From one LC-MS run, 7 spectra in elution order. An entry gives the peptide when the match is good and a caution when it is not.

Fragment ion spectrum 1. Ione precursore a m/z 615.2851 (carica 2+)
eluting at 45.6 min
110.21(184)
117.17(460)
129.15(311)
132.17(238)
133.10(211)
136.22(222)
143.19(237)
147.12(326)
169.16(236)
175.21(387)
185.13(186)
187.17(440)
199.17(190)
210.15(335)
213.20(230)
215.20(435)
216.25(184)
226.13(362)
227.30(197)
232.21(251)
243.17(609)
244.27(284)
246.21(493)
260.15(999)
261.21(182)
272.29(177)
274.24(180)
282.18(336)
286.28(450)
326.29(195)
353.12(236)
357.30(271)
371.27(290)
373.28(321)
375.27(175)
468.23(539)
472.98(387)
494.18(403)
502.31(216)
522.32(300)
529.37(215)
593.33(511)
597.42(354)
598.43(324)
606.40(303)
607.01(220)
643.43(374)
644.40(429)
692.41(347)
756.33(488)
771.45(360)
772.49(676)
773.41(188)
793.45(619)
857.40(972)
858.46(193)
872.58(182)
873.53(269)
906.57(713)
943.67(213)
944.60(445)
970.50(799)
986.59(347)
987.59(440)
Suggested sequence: VC[+57.0215]LTYAM[+15.9949]EAR (confident)
Modifications: carbamidomethylation on C2 and oxidation on M7; Cleavages seen: 8 of 9; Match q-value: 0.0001; Order not shown by the fragments: V1-C2
Explained peaks: {"175.21": "y1", "246.21": "y2", "375.27": "y3", "522.32": "y4", "593.33": "y5", "756.33": "y6", "857.40": "y7", "970.50": "y8", "260.15": "b2", "373.28": "b3", "357.30": "y3-H2O", "232.21": "a2", "606.40": "precursor-H2O^2+", "136.22": "imm. Y", "858.46": "y7 13C"}

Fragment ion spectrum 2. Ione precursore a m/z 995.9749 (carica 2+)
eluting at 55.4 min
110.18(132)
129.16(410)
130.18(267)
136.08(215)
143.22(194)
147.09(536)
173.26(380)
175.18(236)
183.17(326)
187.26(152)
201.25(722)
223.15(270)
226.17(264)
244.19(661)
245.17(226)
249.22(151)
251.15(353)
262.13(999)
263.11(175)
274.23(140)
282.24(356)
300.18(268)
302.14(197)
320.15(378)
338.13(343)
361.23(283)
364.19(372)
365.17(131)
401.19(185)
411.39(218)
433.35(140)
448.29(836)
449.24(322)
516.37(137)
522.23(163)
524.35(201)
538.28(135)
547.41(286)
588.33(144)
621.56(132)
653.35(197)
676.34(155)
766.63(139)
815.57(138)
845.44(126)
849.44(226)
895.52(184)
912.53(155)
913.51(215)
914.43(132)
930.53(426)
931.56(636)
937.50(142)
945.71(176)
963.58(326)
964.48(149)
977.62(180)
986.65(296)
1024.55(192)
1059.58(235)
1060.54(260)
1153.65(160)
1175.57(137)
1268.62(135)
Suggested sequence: SYSIANSDESNGIELHVR (confident)
Modifications: none; Cleavages seen: 13 of 17; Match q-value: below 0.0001; Order not shown by the fragments: S1-Y2, I4-A5, N6-S7, N11-G12
Explained peaks: {"175.18": "y1", "274.23": "y2", "411.39": "y3", "524.35": "y4", "653.35": "y5", "766.63": "y6", "937.50": "y8", "1024.55": "y9", "1153.65": "y10", "1268.62": "y11", "251.15": "b2", "338.13": "b3", "522.23": "b5", "320.15": "b3-H2O", "433.35": "b4-H2O", "223.15": "a2", "110.18": "imm. H", "136.08": "imm. Y"}

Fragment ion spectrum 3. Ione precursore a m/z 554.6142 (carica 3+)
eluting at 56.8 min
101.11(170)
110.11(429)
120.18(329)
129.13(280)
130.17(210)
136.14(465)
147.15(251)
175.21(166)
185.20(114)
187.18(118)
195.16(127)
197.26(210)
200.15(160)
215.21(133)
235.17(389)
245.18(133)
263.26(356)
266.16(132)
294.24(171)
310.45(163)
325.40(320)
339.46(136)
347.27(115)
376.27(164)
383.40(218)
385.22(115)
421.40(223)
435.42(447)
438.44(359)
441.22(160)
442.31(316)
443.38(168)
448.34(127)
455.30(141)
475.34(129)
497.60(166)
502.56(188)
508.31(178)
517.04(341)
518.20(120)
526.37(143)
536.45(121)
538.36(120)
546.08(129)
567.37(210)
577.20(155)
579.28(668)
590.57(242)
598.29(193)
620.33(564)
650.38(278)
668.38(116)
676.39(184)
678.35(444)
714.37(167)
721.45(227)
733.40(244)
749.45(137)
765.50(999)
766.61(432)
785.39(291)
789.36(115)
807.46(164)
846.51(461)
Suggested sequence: GHALEAVAQAM[+15.9949]GYSLK (confident)
Modifications: oxidation on M11; Cleavages seen: 10 of 15; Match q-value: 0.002; Order not shown by the fragments: G1-H2, L4-E5, A8-Q9, G12-Y13, S14-L15
Explained peaks: {"147.15": "y1", "347.27": "y3", "567.37": "y5", "714.37": "y6", "785.39": "y7", "195.16": "b2", "266.16": "b3", "508.31": "b5", "579.28": "b6", "678.35": "b7", "129.13": "y1-H2O", "749.45": "b8 or b15-H2O^2+", "110.11": "imm. H", "136.14": "imm. Y"}

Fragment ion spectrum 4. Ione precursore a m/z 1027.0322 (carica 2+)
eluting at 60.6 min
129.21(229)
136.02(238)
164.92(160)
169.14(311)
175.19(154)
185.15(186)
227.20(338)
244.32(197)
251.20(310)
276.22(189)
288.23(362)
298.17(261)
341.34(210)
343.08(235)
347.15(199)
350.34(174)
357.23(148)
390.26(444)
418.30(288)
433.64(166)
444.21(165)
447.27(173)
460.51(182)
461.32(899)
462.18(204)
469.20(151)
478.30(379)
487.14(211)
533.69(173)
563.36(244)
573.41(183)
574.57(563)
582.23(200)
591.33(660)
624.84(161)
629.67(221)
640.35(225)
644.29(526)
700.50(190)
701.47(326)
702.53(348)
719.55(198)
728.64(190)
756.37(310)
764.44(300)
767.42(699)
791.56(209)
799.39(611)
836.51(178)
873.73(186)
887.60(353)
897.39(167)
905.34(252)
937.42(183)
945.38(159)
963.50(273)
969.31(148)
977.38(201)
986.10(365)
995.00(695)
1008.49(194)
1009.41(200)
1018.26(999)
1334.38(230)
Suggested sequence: QLVHLKPEDVYSPEAAEK (confident)
Modifications: none; Cleavages seen: 9 of 17; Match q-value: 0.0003; Order not shown by the fragments: Q1-V3, P7-E8, D9-S12, P13-E14, E17-K18
Explained peaks: {"276.22": "y2", "347.15": "y3", "418.30": "y4", "644.29": "y6", "1334.38": "y12", "341.34": "b3", "478.30": "b4", "591.33": "b5", "719.55": "b6", "945.38": "b8", "129.21": "y1-H2O", "461.32": "b4-NH3", "573.41": "b5-H2O", "701.47": "b6-H2O", "702.53": "b6-NH3", "799.39": "b7-NH3", "563.36": "a5", "1018.26": "precursor-H2O^2+", "136.02": "imm. Y", "462.18": "b4-NH3 13C"}

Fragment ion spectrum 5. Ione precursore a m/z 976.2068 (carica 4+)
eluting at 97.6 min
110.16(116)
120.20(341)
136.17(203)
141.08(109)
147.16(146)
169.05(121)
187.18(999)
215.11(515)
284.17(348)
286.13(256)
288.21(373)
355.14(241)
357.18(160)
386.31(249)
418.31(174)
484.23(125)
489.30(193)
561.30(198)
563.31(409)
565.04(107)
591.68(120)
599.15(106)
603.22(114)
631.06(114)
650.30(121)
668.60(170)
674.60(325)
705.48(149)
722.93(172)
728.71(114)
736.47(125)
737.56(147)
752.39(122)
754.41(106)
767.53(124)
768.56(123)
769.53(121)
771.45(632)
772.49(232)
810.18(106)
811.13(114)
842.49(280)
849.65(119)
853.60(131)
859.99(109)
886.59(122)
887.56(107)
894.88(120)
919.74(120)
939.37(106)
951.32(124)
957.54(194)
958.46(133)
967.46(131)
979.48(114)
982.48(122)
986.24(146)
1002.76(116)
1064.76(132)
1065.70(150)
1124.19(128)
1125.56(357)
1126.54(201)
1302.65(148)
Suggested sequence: GEPSEGM[+15.9949]LC[+57.0215]SFSELGISDDHSGIIELPADAPIGTDIR (possible); or GEPSEGM[+15.9949]LC[+57.0215]SFSELGISDDHSGIIELPADAPLGTDIR (possible)
These differ only by I and L, which have the same mass.
Explained peaks (best match): {"288.21": "y2", "561.30": "y5", "674.60": "y6", "771.45": "y7", "842.49": "y8", "957.54": "y9", "1125.56": "y11", "563.31": "y11^2+", "1302.65": "y25^2+", "187.18": "b2", "284.17": "b3", "754.41": "y7-NH3", "169.05": "b2-H2O", "386.31": "y7^2+ or y3-NH3", "110.16": "imm. H", "120.20": "imm. F", "772.49": "y7 13C", "958.46": "y9 13C"}

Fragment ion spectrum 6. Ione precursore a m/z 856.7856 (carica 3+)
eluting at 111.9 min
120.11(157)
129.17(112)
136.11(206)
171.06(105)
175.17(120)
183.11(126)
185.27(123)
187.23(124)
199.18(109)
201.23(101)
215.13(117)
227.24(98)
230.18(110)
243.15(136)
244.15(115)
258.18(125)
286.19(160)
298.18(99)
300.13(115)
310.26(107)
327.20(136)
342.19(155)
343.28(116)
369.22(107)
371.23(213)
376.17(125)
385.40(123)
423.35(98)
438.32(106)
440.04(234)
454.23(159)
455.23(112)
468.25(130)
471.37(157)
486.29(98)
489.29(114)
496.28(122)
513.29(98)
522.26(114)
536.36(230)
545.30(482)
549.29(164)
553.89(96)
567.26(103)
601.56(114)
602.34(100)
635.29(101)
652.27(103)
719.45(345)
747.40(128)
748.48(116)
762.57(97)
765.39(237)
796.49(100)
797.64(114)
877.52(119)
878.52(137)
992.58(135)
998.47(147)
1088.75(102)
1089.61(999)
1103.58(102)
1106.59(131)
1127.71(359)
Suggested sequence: QTPPDLILLDLM[+15.9949]LPGTDGLTLC[+57.0215]R (confident)
Modifications: oxidation on M12 and carbamidomethylation on C22; Cleavages seen: 12 of 22; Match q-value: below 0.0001; Order not shown by the fragments: Q1-T2, P4-L6, L9-D10, L11-L13, T16-D17, G18-L19, T20-C22
Explained peaks: {"175.17": "y1", "549.29": "y4", "719.45": "y6", "468.25": "y8^2+", "992.58": "y9", "1089.61": "y10", "545.30": "y10^2+", "230.18": "b2", "327.20": "b3", "652.27": "b6", "765.39": "b7", "878.52": "b8", "1106.59": "b10", "522.26": "b5-NH3", "635.29": "b6-NH3", "747.40": "b7-H2O"}

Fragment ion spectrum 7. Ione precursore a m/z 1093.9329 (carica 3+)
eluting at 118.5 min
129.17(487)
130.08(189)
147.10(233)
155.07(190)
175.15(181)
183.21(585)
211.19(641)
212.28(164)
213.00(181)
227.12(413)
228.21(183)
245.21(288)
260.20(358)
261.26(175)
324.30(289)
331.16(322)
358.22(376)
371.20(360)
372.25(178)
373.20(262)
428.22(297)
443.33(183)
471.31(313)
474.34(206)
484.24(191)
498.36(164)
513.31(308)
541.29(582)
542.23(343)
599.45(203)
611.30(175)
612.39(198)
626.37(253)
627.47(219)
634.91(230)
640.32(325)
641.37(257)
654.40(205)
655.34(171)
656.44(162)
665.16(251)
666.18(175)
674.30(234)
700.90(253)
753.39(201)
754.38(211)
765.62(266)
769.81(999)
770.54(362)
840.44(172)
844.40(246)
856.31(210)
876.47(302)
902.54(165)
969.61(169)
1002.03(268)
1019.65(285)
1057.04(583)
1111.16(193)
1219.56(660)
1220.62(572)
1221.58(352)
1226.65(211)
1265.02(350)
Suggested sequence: IPLC[+57.0215]GLVSGYNATALPDGPDRLPLLMATLLK (probable)
Modifications: carbamidomethylation on C4; Cleavages seen: 14 of 30; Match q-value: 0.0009; Order not shown by the fragments: I1-P2, G9-D17, G18-D20, R21-P23, L24-A27
Explained peaks: {"147.10": "y1", "260.20": "y2", "373.20": "y3", "474.34": "y4", "902.54": "y8", "634.91": "y11^2+", "769.81": "y14^2+", "876.47": "y25^3+", "211.19": "b2", "324.30": "b3", "484.24": "b4", "541.29": "b5", "654.40": "b6", "753.39": "b7", "840.44": "b8", "129.17": "y1-H2O", "183.21": "a2"}

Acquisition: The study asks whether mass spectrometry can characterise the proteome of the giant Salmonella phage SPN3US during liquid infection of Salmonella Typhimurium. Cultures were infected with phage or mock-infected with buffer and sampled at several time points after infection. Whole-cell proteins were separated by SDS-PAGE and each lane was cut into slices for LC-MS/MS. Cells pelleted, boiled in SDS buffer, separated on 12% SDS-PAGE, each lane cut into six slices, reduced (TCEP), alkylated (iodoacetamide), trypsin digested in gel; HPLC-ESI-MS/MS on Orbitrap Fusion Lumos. Recorded for this sample: organism: Salmonella enterica serovar Typhimurium; material: cells; medium: M9CA medium with glucose. The protein sample was treated with trypsin for digestion. The mass spectrometer was Orbitrap Fusion Lumos. Low-resolution MS/MS; allow 0.5 m/z on fragment masses.